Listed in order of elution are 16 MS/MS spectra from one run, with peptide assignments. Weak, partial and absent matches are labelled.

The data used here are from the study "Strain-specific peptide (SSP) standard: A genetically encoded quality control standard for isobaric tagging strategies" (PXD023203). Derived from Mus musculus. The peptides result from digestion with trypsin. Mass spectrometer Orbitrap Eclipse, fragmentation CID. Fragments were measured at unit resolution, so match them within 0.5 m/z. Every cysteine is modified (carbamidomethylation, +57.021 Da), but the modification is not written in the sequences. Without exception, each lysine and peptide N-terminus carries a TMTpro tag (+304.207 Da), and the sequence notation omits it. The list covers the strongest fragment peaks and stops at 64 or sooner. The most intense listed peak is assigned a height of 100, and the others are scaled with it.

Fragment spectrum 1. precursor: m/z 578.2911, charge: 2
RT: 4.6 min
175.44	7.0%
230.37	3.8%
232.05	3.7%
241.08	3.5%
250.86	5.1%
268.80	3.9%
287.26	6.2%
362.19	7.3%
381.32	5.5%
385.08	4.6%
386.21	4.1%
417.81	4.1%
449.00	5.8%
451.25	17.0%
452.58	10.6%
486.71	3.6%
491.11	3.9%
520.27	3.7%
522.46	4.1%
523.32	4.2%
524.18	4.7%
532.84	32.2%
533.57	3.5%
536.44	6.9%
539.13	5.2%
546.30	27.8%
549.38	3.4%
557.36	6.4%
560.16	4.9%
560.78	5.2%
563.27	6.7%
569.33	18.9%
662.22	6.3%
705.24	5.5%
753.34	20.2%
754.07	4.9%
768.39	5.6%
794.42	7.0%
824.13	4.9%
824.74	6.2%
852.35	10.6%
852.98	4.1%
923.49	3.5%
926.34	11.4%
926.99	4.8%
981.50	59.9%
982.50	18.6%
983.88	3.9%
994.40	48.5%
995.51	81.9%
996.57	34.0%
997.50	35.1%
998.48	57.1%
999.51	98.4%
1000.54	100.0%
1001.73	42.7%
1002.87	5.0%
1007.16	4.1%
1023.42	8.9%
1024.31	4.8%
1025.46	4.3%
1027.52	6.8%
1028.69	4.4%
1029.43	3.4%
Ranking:
#1 GSSGCVER (0.85)
Fragment annotation:
b1	362.19
b3	536.44
y4-NH3	546.30
y4	563.27
parent-H2O(2+)	569.33
b5	753.34
y7	794.42
b6	852.35
b7	981.50
b7 M+1	982.50

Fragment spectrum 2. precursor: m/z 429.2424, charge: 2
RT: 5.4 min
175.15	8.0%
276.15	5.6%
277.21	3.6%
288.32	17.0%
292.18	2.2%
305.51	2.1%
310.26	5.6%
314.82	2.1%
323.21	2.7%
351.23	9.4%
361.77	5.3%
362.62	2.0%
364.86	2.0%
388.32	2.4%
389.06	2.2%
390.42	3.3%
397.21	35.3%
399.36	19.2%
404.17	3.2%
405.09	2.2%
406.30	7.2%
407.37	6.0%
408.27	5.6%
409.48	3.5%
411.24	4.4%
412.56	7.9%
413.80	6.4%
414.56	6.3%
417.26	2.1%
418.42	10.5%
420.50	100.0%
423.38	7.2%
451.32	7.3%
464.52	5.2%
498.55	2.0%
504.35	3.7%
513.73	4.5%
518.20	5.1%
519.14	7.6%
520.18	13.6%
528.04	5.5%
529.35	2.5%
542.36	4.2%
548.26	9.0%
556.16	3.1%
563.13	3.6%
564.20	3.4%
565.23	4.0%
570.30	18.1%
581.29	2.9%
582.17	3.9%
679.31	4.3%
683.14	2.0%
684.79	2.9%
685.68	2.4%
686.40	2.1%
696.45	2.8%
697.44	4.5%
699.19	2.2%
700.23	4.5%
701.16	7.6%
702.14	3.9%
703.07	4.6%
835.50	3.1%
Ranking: unassigned

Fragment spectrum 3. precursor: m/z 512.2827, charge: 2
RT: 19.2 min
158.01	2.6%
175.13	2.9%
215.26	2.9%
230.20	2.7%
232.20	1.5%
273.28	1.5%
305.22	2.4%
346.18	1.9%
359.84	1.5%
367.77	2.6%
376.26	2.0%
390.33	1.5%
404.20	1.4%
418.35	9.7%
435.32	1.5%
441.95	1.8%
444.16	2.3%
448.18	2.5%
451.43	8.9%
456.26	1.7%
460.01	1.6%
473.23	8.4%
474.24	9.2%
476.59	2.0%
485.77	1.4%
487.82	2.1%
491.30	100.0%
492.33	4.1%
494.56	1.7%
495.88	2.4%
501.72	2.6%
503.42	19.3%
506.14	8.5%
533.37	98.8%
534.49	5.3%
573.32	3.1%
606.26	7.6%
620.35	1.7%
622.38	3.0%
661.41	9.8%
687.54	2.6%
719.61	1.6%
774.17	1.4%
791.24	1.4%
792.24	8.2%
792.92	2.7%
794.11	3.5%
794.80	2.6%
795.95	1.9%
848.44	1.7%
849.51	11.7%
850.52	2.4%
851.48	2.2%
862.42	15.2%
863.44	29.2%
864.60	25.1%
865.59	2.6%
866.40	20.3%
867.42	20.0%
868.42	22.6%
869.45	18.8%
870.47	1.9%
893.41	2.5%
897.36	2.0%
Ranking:
#1 LDMGAGR (0.60)
Fragment annotation:
y1	175.13
y2	232.20
b1	418.35
y5-H2O	473.23
y5-NH3	474.24
y5	491.30
y5 M+1	492.33
parent-H2O(2+)	503.42
b2	533.37
b2 M+1	534.49
y6	606.26
b6	849.51
b6 M+1	850.52

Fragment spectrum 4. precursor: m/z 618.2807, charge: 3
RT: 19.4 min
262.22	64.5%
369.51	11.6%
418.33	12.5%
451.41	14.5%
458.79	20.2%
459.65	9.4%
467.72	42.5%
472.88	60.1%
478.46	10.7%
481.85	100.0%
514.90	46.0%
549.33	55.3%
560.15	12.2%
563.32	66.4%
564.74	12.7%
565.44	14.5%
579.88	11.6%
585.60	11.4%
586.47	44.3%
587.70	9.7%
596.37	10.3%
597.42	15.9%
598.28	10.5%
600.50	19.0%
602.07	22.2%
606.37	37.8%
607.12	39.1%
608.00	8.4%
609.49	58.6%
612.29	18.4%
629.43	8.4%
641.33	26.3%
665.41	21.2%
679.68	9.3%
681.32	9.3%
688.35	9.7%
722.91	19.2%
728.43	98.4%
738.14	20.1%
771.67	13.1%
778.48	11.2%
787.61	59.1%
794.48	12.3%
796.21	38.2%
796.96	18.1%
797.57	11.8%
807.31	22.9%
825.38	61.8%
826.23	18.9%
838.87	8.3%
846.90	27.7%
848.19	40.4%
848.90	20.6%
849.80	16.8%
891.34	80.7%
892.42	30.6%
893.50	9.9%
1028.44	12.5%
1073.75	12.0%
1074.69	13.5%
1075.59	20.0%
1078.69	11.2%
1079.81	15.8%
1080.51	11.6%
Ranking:
#1 MMNGSHYSYSESR (0.99)
Fragment annotation:
y2	262.22
b6(2+)	481.85
y8(2+)	514.90
b2-H2O or y9-H2O(2+)	549.33
b7(2+)	563.32
b8(2+)	607.12
parent-H2O(3+)	612.29
y5	641.33
b3	681.32
b9(2+)	688.35
b10-H2O(2+)	722.91
y6	728.43
b11-H2O(2+)	787.61
b11(2+)	796.21
b5	825.38
b5 M+1	826.23
y7	891.34
y7 M+1	892.42
y8	1028.44

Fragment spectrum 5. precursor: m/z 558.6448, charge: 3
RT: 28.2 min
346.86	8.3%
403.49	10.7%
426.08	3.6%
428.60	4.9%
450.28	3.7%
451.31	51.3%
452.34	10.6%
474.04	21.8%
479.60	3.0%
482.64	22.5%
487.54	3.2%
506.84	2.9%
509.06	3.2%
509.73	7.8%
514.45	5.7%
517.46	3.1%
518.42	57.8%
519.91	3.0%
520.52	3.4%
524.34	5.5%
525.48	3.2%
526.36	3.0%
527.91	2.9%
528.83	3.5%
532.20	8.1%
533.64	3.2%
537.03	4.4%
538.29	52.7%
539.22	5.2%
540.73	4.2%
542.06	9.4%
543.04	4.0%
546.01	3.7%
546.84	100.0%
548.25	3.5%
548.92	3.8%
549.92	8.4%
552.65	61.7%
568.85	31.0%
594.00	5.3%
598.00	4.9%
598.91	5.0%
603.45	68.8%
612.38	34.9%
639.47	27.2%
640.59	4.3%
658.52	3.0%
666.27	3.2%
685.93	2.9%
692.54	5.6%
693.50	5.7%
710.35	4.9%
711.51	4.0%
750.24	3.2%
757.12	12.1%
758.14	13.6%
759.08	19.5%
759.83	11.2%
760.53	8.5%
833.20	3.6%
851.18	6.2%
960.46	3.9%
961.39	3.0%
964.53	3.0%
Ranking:
#1 EGSDGTLATSK (0.99)
Fragment annotation:
y5-H2O(2+)	403.49
y1	451.31
y1 M+1	452.34
b7(2+) or y7-H2O(2+)	482.64
b8(2+)	518.42
y2	538.29
y2 M+1	539.22
y8(2+)	548.92
parent-H2O(3+)	552.65
b9(2+)	568.85
b10-H2O(2+)	603.45
b10(2+)	612.38
y3	639.47
y3 M+1	640.59
y4	710.35
b5	750.24

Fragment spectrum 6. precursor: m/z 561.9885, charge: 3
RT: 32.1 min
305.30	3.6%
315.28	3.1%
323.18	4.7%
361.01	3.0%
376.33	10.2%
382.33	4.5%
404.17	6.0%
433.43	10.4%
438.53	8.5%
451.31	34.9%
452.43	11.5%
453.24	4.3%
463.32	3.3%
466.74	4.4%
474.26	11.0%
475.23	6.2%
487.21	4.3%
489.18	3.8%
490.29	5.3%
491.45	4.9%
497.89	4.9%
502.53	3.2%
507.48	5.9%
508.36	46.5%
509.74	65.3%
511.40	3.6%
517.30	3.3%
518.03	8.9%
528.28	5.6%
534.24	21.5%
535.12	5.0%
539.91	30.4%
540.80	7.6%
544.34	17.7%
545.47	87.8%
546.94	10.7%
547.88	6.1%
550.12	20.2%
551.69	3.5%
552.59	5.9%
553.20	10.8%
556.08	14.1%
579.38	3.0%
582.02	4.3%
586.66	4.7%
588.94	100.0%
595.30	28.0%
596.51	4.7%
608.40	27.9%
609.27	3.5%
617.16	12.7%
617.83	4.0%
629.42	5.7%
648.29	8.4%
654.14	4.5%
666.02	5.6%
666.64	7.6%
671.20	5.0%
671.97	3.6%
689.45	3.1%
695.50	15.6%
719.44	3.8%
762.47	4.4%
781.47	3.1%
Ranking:
#1 GQSGELAAASGK (0.75)
Fragment annotation:
y1	451.31
y1 M+1	452.43
b7(2+)	474.26
y2	508.36
b8(2+)	509.74
b9(2+)	545.47
parent-H2O(3+)	556.08
b10(2+)	588.94
y3	595.30
b11-H2O(2+)	608.40

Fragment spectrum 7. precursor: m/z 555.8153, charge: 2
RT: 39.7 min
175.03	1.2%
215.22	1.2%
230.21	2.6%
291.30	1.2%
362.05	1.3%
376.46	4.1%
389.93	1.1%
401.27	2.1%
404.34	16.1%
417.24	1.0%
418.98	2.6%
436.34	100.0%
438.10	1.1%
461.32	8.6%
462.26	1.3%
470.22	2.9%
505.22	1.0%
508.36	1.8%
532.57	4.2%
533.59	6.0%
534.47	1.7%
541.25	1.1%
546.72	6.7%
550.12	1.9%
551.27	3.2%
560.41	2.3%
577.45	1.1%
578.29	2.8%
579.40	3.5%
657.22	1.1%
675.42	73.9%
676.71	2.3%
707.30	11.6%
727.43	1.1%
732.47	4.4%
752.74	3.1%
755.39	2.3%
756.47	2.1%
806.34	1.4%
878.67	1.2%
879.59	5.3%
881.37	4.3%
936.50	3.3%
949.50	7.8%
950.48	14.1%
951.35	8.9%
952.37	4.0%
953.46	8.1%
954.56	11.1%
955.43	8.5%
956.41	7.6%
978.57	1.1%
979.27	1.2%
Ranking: none found

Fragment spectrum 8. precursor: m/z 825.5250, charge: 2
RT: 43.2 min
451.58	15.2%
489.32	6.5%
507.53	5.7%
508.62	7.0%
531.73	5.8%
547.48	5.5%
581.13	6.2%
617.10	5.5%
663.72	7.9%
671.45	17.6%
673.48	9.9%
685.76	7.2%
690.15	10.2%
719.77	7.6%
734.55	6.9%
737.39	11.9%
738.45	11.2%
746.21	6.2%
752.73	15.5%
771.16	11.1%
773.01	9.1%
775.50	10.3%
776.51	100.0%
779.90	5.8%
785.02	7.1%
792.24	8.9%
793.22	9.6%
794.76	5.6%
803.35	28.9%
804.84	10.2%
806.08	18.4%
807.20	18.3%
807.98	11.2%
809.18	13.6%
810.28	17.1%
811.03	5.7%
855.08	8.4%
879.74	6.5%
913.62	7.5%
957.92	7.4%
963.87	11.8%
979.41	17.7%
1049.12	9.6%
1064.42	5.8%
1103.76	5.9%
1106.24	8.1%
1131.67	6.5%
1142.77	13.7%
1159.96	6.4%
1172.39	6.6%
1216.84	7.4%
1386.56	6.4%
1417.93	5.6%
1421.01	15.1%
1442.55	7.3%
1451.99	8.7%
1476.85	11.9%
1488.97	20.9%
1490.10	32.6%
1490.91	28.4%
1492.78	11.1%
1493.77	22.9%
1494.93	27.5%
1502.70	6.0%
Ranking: unknown

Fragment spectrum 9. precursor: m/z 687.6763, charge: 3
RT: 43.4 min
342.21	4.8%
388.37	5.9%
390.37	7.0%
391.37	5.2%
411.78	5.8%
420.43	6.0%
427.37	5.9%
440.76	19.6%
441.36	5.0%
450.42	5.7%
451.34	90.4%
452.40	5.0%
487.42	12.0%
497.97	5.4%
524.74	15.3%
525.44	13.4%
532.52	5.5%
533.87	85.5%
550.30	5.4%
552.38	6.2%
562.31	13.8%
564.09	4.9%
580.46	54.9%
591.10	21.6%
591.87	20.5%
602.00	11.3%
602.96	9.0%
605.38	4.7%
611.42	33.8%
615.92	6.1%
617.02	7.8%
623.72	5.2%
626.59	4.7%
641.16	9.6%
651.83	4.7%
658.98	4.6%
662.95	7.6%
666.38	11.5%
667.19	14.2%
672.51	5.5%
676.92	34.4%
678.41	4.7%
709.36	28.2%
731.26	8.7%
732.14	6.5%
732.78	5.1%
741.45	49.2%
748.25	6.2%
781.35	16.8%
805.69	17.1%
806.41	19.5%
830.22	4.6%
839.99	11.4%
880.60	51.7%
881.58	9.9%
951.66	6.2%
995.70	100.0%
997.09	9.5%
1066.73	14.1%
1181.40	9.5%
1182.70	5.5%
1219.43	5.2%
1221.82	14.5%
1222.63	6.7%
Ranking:
#1 SCTQVDPEMEEK (0.99)
Fragment annotation:
y1	451.34
y1 M+1	452.40
y6(2+)	533.87
b2	552.38
y2-H2O	562.31
y2	580.46
b8(2+)	611.42
y8(2+)	641.16
b9(2+)	676.92
y3	709.36
b10(2+)	741.45
b4	781.35
b5	880.60
b5 M+1	881.58
y5-H2O	951.66
b6	995.70
y6	1066.73
y7	1181.40
b8	1221.82
b8 M+1	1222.63

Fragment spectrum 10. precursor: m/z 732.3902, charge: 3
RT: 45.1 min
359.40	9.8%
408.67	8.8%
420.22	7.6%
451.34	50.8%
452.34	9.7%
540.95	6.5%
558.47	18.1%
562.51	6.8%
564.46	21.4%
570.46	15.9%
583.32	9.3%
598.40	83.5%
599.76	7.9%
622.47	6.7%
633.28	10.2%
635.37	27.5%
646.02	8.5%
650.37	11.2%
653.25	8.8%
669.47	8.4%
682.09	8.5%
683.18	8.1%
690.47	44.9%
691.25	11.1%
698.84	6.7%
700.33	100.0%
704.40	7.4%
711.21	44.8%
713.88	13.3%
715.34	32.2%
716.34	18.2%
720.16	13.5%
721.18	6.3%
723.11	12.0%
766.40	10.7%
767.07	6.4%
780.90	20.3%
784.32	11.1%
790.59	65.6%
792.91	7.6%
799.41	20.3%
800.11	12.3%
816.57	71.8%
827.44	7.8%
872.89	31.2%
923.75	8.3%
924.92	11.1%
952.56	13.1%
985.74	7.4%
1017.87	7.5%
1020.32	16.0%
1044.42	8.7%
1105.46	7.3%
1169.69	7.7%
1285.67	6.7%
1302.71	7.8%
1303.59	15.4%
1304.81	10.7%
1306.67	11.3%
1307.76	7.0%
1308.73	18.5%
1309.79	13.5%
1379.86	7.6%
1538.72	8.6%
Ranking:
#1 AGHM(+15.99)VPSDQGEMALK (0.99)
Fragment annotation:
b4(2+)	359.40
b5(2+)	408.67
y1	451.34
y1 M+1	452.34
y7(2+)	540.95
b8(2+)	558.47
y2	564.46
b3	570.46
y8(2+)	598.40
b9(2+)	622.47
y3	635.37
y10(2+)	690.47
b11(2+)	715.34
y4	766.40
b12(2+)	780.90
b13(2+) or b5	816.57
b14(2+)	872.89
y6	952.56
y10	1379.86

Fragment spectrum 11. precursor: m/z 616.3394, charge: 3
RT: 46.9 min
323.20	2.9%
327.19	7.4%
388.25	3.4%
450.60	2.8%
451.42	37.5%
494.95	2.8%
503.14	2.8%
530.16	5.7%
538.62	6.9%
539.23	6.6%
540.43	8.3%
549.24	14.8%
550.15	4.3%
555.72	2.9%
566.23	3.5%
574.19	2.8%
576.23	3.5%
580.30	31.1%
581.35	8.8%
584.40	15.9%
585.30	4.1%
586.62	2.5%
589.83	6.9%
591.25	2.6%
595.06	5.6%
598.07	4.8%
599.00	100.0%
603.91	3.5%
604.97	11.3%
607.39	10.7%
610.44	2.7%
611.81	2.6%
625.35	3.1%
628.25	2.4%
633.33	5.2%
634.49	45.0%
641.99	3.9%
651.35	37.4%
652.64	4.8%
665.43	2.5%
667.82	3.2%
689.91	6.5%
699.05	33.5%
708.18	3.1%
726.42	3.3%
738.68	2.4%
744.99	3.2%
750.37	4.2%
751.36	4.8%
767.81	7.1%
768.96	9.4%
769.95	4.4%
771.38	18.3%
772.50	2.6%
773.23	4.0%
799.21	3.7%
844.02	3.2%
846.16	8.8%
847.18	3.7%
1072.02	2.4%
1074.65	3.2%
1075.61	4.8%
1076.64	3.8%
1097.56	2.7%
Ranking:
#1 DSYTPTQVAEK (0.99)
Fragment annotation:
y1	451.42
b7-H2O(2+)	540.43
b7(2+)	549.24
y2	580.30
y2 M+1	581.35
b8(2+)	599.00
y3-H2O	633.33
b9(2+)	634.49
y3	651.35
b10(2+)	699.05
y4	750.37
b4	771.38
b4 M+1	772.50
b7	1097.56

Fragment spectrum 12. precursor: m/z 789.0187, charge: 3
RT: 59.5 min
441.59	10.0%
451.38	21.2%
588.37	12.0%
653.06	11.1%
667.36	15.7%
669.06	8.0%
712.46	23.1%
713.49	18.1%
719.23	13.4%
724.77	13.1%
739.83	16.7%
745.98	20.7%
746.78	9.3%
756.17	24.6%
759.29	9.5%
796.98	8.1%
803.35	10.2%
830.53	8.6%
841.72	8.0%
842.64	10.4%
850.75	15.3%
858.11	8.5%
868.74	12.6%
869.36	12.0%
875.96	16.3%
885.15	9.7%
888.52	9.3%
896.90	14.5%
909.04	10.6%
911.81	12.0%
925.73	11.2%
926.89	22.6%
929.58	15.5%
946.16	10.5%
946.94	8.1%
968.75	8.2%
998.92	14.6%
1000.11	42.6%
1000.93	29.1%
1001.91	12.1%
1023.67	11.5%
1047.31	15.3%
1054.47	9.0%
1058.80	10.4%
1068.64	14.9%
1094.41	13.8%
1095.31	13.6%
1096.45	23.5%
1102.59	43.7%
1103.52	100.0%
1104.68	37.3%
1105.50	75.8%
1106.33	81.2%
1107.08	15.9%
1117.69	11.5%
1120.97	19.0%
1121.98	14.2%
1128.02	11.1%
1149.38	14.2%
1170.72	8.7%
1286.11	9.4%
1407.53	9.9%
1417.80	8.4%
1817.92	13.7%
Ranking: none found

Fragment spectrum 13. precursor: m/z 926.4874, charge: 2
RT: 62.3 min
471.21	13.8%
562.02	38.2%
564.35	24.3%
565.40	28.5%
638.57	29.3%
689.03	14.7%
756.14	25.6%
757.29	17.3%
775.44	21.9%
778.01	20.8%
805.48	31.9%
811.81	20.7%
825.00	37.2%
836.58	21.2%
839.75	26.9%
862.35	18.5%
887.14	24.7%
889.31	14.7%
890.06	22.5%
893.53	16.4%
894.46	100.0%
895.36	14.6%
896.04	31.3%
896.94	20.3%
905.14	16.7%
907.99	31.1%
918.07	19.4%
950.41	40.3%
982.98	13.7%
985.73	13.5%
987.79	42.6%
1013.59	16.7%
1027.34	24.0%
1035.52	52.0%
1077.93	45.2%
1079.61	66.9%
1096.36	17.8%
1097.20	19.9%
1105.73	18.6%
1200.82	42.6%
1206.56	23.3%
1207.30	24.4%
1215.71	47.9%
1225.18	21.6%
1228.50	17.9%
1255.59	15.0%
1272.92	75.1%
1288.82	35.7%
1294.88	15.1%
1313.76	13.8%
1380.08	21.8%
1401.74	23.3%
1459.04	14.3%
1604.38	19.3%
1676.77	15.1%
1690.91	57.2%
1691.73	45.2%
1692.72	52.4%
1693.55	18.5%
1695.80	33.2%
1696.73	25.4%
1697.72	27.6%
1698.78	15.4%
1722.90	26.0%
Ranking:
#1 AYLMTEGSDEK (0.90)
Fragment annotation:
y5	839.75
b6	1013.59
y8	1200.82
b9	1272.92
y9	1313.76
b10	1401.74
y10-H2O	1459.04

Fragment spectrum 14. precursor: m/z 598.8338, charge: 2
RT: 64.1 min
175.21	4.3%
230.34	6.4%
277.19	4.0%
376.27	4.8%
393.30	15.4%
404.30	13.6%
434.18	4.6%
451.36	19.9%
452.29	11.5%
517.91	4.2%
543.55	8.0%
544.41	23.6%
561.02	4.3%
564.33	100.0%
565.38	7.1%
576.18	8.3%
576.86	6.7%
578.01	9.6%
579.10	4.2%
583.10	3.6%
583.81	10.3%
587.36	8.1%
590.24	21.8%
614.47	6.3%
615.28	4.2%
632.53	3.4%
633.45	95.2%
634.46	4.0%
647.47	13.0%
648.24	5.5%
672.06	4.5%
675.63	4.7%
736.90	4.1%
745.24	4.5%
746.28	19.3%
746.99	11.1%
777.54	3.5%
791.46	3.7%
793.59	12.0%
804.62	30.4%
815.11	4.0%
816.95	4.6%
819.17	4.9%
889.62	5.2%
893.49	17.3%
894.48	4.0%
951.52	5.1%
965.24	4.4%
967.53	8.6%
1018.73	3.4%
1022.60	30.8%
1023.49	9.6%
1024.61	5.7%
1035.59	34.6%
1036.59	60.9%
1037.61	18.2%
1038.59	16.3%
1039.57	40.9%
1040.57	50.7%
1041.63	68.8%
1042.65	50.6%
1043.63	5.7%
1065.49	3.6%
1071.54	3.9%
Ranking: unidentified

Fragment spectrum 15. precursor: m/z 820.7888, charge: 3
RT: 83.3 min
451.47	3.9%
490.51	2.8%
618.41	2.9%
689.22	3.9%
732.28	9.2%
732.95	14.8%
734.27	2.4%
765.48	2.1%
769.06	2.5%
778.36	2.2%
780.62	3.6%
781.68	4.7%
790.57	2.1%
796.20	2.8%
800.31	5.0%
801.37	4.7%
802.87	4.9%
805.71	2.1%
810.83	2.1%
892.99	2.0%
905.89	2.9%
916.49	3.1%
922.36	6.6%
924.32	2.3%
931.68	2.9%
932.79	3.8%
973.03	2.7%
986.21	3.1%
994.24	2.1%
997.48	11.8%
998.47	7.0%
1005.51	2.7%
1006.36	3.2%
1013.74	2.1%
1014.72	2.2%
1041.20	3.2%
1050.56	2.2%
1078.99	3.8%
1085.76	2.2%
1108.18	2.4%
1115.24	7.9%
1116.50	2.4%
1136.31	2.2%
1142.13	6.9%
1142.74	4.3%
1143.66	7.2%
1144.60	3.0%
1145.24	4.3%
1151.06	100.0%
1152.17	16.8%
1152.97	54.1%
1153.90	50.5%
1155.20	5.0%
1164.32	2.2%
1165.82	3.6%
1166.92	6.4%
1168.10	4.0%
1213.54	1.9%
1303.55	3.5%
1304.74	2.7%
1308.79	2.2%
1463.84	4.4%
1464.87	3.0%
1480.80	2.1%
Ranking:
#1 GQQYTDSFAQVNPLRK (0.90)
Fragment annotation:
y1	451.47
b3	618.41
y9(2+)	689.22
y10(2+)	732.28
b11(2+)	765.48
y5	931.68
y14(2+)	986.21
b6	997.48
b6 M+1	998.47
y6-NH3	1013.74
b8-H2O	1213.54
y10	1463.84
y10 M+1	1464.87

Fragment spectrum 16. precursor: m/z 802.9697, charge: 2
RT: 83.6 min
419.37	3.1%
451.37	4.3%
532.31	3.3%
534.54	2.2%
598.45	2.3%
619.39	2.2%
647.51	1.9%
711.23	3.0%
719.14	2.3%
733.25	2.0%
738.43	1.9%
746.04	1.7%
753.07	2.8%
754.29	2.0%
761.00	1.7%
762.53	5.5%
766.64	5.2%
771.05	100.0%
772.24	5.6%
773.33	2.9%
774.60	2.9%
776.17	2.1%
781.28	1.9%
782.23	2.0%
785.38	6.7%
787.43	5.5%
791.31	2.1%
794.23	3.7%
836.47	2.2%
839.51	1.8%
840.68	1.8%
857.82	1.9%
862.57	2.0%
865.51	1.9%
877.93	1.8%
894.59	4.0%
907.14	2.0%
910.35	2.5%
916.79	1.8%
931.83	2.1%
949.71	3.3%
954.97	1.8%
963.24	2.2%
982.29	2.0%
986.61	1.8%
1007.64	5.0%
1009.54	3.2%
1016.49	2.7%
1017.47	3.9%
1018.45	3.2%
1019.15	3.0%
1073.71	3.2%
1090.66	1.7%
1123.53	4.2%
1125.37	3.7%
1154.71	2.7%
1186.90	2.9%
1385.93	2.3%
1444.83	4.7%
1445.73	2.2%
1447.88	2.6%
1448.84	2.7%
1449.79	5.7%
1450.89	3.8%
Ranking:
#1 NISFQIM(+15.99)K (0.90)
Fragment annotation:
b1	419.37
y1	451.37
b2	532.31
y2	598.45
b3	619.39
b4	766.64
b5	894.59
b6	1007.64
y6	1073.71
b7	1154.71